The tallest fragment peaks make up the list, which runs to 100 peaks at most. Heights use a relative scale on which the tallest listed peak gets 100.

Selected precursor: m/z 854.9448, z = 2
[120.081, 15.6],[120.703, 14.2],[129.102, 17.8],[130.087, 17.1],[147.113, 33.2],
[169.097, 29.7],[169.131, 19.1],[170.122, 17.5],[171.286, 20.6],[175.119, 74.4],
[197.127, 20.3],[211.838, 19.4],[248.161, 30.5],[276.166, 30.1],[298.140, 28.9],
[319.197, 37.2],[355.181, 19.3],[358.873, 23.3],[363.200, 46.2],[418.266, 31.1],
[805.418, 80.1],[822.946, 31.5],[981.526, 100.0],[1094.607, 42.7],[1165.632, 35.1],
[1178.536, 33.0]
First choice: VPAEM[+15.9949]ALGTYEIVATK
Reliability: 0.99
Monoisotopic mass: 1707.8753 Da
Precursor mass error: -0.2 ppm
Intensity explained: 68%
Backbone bonds with an ion: 10 of 15
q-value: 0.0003
From protein: Protein transport protein Sec24C isoform X1 (LOC113498362, A0A7E5W0N1)
Residues: 716-731
Organism: Trichoplusia ni
Neutral mass: 1707.875 Da
Residues whose order the peaks leave open: A3-M5, G8-E11
Fragment matches: 129.102 -> y1-H2O | 130.087 -> y1-NH3 | 147.113 -> y1 | 169.097 -> internal-PA | 169.131 -> a2 | 197.127 -> b2 | 248.161 -> y2 | 298.140 -> internal-PAE | 319.197 -> y3 | 418.266 -> y4 | 805.418 -> y15++ | 822.946 -> precursor-CH4SO++ | 981.526 -> y9 | 1094.607 -> y10 | 1165.632 -> y11 | 1178.536 -> b11

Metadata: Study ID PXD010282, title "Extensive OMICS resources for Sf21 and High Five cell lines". The study covers Spodoptera frugiperda and Trichoplusia ni. Experimental condition: strain: High Five; material: cells; extract: tryptic peptides, high pH reversed-phase prefractionated; method: MaxQuant Andromeda peak list, HCD FTMS. Enzyme: trypsin. Note that fragments of known charge are reported as if singly charged.